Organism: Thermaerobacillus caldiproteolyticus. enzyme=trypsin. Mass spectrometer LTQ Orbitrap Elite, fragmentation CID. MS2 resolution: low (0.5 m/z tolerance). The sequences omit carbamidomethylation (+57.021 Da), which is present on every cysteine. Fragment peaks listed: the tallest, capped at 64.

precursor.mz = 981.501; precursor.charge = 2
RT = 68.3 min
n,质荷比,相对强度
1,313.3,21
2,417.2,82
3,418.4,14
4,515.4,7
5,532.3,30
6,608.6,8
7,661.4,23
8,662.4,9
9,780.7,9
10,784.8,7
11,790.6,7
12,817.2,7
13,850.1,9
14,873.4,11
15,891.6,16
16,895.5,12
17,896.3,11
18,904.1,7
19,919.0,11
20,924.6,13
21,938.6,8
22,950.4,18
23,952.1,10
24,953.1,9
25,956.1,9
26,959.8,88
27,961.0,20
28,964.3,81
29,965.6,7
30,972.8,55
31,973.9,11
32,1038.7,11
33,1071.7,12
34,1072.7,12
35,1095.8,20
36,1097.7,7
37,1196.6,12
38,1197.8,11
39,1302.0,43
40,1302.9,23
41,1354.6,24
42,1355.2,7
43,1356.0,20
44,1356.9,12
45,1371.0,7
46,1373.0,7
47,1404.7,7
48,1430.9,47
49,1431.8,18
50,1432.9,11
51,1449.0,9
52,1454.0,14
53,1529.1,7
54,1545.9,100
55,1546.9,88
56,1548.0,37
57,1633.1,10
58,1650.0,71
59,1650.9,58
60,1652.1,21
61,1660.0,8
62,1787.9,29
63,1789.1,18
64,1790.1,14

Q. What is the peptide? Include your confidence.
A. {"GVRPVVGTTGFTEEDLER": "almost certain, 99%"}

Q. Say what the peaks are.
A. 313.3 (b3), 417.2 (y3), 418.4 (y3 M+1), 515.4 (y4-NH3), 532.3 (y4), 608.6 (b6), 661.4 (y5), 662.4 (y5 M+1), 790.6 (y6), 873.4 (y7-H2O), 891.6 (y7), 924.6 (b10), 972.8 (prec-H2O++), 1038.7 (y8), 1071.7 (b11), 1095.8 (y9), 1196.6 (y10), 1302.0 (b13), 1302.9 (b13 M+1), 1354.6 (y12), 1430.9 (b14), 1431.8 (b14 M+1), 1454.0 (y13), 1529.1 (b15-NH3), 1545.9 (b15), 1546.9 (b15 M+1), 1650.0 (y15), 1650.9 (y15 M+1), 1787.9 (b17)

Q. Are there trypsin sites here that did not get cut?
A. Zero missed sites.

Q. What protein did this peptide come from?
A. 4-hydroxy-tetrahydrodipicolinate reductase (dapB, A0A7V9Z6Y3), residues 93 to 110.